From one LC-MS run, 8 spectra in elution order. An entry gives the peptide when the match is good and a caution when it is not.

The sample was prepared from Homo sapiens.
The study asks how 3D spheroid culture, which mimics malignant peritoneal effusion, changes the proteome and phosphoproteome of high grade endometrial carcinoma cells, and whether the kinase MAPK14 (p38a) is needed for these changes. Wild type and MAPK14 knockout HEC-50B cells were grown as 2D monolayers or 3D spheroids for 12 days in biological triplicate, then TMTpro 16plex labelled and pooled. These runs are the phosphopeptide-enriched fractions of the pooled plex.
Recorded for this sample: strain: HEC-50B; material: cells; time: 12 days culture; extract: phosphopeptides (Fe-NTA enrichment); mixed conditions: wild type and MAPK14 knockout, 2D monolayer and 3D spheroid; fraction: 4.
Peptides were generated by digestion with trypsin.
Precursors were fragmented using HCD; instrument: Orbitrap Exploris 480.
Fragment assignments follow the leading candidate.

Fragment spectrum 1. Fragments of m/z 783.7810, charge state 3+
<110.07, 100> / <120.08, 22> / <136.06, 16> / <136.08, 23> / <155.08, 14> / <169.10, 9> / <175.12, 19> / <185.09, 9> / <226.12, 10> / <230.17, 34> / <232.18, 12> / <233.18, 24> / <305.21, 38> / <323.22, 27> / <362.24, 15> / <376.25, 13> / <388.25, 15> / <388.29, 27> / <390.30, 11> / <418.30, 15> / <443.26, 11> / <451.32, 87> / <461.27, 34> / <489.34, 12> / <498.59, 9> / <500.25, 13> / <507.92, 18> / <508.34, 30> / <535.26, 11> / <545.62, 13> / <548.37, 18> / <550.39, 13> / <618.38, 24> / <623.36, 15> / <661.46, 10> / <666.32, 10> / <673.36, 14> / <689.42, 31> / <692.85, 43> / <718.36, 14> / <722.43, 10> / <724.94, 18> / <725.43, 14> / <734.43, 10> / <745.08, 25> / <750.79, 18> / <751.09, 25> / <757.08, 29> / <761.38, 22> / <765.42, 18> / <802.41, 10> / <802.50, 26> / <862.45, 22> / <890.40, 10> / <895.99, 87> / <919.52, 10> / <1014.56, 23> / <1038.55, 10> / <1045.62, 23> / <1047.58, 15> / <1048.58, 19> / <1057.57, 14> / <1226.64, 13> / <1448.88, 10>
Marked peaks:
451.32: y1
305.21: intact tag
689.42: b4
508.34: y2
802.50: b5
618.38: b3
750.79: precursor-H3PO4^3
765.42: y8-NH3^2
724.94: y8-H3PO4^2
418.30: b1
489.34: b2
390.30: a1
919.52: y6-H3PO4
1448.88: y8-H3PO4
Putative peptide: [+304.2071]-LAEALPK[+304.2071]QS[+79.9663]VDGK[+304.2071] via the M+1 peak - good, 90%
Mods: a TMTpro tag on the N-terminus, a TMTpro tag on K7, phosphorylation on S9 and a TMTpro tag on K13; Cleavages seen: 7 of 12

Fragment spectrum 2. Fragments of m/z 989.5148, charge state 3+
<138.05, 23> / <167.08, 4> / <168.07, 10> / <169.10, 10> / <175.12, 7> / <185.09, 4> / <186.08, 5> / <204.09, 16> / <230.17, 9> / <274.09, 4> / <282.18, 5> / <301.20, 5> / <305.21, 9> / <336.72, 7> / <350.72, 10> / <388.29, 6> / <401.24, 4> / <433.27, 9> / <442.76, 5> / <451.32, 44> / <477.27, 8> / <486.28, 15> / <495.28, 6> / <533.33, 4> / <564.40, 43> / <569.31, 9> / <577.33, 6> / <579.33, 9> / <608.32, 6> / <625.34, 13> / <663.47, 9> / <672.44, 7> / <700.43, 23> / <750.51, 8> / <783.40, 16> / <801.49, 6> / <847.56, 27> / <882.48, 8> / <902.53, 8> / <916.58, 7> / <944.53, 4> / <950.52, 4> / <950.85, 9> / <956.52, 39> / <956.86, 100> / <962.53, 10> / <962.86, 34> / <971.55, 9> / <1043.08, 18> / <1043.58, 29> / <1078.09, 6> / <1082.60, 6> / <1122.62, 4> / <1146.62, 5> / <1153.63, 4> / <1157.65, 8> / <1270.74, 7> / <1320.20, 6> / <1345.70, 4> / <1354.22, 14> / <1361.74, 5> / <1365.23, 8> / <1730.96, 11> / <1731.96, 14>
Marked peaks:
956.86: precursor-H3PO4^3 isotope
956.52: precursor-H3PO4^3
1043.58: y23^2 isotope
1043.08: y23^2
783.40: b5-H3PO4
1731.96: y20 isotope
625.34: y7
1730.96: y20
305.21: intact tag
569.31: b8-H3PO4^2
882.48: y10
175.12: y1
608.32: y7-NH3
1082.60: y12
577.33: b3
1153.63: y13
Putative peptide: [+304.2071]-GSQHS[+79.9663]PTRPPVAAAAASLGSLPGPGAAR via the M+1 peak - good, 90%
Mods: a TMTpro tag on the N-terminus and phosphorylation on S5; Cleavages seen: 8 of 27

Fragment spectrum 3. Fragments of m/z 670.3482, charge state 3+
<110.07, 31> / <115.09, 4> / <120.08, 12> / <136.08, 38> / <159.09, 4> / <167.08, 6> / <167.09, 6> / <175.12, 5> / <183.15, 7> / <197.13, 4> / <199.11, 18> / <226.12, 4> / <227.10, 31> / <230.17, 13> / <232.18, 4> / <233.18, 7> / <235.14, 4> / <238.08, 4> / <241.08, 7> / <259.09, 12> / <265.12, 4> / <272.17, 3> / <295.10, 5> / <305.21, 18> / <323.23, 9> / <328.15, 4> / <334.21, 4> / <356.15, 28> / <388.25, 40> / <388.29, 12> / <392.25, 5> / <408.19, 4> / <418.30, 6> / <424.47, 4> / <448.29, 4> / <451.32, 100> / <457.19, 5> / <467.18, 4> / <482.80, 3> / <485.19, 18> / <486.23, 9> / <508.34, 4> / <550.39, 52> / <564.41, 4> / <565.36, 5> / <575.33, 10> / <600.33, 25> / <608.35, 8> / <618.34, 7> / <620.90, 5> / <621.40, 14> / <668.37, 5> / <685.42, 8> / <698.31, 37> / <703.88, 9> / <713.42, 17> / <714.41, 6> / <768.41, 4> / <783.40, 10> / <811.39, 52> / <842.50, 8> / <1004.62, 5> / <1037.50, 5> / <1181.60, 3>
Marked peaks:
451.32: y1
811.39: b4
550.39: y2
136.08: Imm-Y
698.31: b3
227.10: internal PE
356.15: internal PEE
600.33: b3-H3PO4
485.19: internal PEEE
305.21: intact tag
199.11: internal PE-CO
713.42: b4-H3PO4
259.09: internal EE
783.40: a4
486.23: b1
842.50: y4
241.08: internal EE-H2O
1037.50: b6
Putative peptide: [+304.2071]-T[+79.9663]PDLPEEEYVK[+304.2071] via the M+1 peak - firm, 99%
Mods: a TMTpro tag on the N-terminus, phosphorylation on T1 and a TMTpro tag on K11; Cleavages seen: 7 of 10

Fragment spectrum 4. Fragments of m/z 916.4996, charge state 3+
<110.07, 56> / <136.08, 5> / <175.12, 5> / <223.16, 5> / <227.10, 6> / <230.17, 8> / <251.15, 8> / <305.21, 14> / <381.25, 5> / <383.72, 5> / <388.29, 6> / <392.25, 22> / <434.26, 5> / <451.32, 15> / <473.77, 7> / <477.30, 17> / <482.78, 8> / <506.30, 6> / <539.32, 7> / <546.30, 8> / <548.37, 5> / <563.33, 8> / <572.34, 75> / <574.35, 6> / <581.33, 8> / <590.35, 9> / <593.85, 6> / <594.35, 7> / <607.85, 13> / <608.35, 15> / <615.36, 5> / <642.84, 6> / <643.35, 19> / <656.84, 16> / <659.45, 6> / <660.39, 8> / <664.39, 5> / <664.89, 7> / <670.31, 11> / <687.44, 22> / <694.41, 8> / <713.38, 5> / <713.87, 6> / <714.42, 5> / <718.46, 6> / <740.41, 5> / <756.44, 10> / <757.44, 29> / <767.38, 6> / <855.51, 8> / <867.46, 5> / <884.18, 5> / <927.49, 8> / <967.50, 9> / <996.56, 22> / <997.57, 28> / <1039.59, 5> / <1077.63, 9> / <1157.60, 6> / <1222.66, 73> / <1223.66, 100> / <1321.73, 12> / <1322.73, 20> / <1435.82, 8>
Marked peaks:
1223.66: y12 isotope
572.34: b3-H3PO4
1222.66: y12
110.07: Imm-H
757.44: y7
997.57: y10 isotope
996.56: y10
392.25: b1
1322.73: y13 isotope
656.84: b9^2
608.35: b9-H3PO4^2 isotope
305.21: intact tag
607.85: b9-H3PO4^2
1321.73: y13
670.31: b3
1077.63: b8-H3PO4
251.15: internal LH
660.39: y6
563.33: y5
546.30: y5-NH3
664.89: b10-H3PO4^2 isotope
1157.60: b8-H2O
227.10: internal PE
506.30: internal PPPTL
175.12: y1
740.41: y7-NH3
223.16: internal LH-CO
713.38: b10^2
664.39: b10-H3PO4^2
Putative peptide: [+304.2071]-SPT[+79.9663]PPPTLHLVPEPAAPPPPPPR via the M+1 peak - good, 95%
Mods: a TMTpro tag on the N-terminus and phosphorylation on T3; Cleavages seen: 10 of 22

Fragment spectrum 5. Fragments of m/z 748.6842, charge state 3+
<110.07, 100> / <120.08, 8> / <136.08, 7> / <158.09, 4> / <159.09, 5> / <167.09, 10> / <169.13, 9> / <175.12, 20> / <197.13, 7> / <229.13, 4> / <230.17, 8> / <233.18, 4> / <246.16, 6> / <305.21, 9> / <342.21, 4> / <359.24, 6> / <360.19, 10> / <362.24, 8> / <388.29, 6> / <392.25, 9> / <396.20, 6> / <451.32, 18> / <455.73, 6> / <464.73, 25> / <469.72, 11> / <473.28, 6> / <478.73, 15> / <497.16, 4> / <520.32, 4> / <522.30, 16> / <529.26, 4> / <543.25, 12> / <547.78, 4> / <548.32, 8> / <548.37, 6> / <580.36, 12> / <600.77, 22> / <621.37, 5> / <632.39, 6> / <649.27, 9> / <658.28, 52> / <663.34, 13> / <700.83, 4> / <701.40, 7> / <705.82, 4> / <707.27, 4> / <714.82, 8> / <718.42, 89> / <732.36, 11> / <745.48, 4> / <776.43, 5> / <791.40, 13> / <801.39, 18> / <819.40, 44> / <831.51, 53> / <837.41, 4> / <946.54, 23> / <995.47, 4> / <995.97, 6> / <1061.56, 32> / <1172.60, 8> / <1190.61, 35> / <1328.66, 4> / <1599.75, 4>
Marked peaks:
110.07: Imm-H
718.42: y6
831.51: y7
658.28: b9-H3PO4^2
819.40: b5-H3PO4
1190.61: y10
1061.56: y9
946.54: y8
600.77: b8-H3PO4^2
175.12: y1
522.30: y4
478.73: b6-H3PO4^2
663.34: b3
543.25: b7-H3PO4^2
732.36: b4-H3PO4
360.19: internal PVY
305.21: intact tag
169.13: internal PV-CO
362.24: b1
714.82: b10-H3PO4^2
1172.60: y10-H2O
548.32: b2
197.13: internal PV
136.08: Imm-Y
701.40: y6-NH3
359.24: y3
246.16: y2
473.28: internal LPVY
621.37: y5
159.09: Imm-W
229.13: y2-NH3
707.27: b9^2
497.16: internal HEDD
158.09: y1-NH3
520.32: a2
342.21: y3-NH3
Putative peptide: [+304.2071]-GWDS[+79.9663]SHEDDLPVYLAR - fair, 80%; or [+304.2071]-GWDSS[+79.9663]HEDDLPVYLAR - speculative, 20%
Positional isomers that this scan does not fully resolve.

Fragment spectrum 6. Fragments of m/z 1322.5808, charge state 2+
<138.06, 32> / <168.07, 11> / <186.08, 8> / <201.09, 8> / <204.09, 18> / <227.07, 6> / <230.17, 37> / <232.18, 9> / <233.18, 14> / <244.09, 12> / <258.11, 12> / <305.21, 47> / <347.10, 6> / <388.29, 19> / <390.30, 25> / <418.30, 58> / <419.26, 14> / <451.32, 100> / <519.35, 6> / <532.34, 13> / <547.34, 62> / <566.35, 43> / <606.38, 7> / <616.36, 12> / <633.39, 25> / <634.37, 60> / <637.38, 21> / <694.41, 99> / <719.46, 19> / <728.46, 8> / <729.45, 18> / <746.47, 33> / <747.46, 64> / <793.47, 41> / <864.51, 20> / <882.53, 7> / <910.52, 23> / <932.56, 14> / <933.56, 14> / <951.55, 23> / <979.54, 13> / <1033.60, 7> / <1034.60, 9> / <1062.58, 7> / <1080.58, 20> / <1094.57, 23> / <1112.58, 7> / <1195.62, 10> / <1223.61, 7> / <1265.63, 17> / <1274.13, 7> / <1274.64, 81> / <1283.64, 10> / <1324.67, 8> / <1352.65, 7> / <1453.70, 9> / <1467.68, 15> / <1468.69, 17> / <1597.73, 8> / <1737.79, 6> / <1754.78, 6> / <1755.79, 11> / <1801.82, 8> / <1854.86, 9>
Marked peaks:
305.21: intact tag
746.47: b4
633.39: b3
729.45: b4-NH3
933.56: b5 isotope
932.56: b5
419.26: b1
532.34: b2
616.36: b3-NH3
244.09: y2-H2O
728.46: b4-H2O
1033.60: b6
Putative peptide: [+304.2071]-NLTLWTSDSAGEEC[+57.0215]DAAEGAEN - fair, 80%

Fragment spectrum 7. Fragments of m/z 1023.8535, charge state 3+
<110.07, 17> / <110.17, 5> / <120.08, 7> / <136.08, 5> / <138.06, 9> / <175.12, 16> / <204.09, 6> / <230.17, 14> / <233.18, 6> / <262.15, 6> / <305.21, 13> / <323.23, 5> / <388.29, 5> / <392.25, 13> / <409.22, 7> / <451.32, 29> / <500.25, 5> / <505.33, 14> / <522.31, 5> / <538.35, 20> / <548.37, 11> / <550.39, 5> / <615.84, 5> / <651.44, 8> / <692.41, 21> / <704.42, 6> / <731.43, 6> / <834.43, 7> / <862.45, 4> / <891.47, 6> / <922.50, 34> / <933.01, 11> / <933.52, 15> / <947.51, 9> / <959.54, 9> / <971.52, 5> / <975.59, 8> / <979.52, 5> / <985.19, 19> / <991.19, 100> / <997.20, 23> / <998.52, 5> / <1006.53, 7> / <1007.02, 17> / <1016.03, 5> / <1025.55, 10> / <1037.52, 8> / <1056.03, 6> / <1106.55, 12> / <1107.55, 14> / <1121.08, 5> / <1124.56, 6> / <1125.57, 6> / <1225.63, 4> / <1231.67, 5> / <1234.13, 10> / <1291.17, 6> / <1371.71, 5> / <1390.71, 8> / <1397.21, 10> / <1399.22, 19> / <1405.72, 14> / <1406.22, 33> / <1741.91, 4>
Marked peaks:
922.50: y8
692.41: y6
1007.02: y15-H3PO4^2 isotope
175.12: y1
933.52: b11^2 isotope
1107.55: y10-H3PO4 isotope
505.33: b2
392.25: b1
305.21: intact tag
1106.55: y10-H3PO4
933.01: b11^2
959.54: b6
1037.52: y9
120.08: Imm-F
409.22: y3
1006.53: y15-H3PO4^2
731.43: b4
262.15: y2
1124.56: b14^2
615.84: b8^2
522.31: y4
Putative peptide: [+304.2071]-SLPELDRDK[+304.2071]SDS[+79.9663]DTEGLLFSR via the M+1 peak - good, 95%
Mods: a TMTpro tag on the N-terminus, a TMTpro tag on K9 and phosphorylation on S12; Cleavages seen: 14 of 20

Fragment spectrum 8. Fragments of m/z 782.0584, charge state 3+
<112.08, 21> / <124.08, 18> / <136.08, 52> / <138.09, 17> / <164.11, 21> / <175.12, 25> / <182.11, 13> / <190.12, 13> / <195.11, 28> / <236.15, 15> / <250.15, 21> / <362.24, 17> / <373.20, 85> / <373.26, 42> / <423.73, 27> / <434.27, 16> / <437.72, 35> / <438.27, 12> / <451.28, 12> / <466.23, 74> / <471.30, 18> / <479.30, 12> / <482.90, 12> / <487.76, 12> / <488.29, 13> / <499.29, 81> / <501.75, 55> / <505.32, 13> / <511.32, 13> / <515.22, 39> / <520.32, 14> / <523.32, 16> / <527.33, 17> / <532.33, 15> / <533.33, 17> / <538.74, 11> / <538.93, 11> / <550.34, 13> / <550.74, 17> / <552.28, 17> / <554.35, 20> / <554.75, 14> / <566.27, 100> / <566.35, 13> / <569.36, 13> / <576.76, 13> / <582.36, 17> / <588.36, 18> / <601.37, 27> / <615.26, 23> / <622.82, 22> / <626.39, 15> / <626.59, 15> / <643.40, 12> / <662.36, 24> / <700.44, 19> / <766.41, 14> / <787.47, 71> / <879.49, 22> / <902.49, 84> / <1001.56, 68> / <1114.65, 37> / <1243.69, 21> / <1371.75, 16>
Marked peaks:
566.27: b8-H3PO4^2
373.20: b4-H3PO4^2
902.49: y8
499.29: b2
466.23: b6-H3PO4^2
787.47: y7
1001.56: y9
501.75: b7-H3PO4^2
136.08: Imm-Y
373.26: y3
515.22: b6^2
1114.65: y10
437.72: b5-H3PO4^2
601.37: y5
175.12: y1
662.36: b3
615.26: b8^2
622.82: b9-H3PO4^2
1243.69: y11
250.15: b2^2
700.44: y6
471.30: a2
550.74: b7^2
362.24: b1
1371.75: y13
488.29: y4
Putative peptide: [+304.2071]-GHYT[+79.9663]EGAELVDSVLDVVR via the M+1 peak - firm, 99%
Mods: a TMTpro tag on the N-terminus and phosphorylation on T4; Cleavages seen: 15 of 17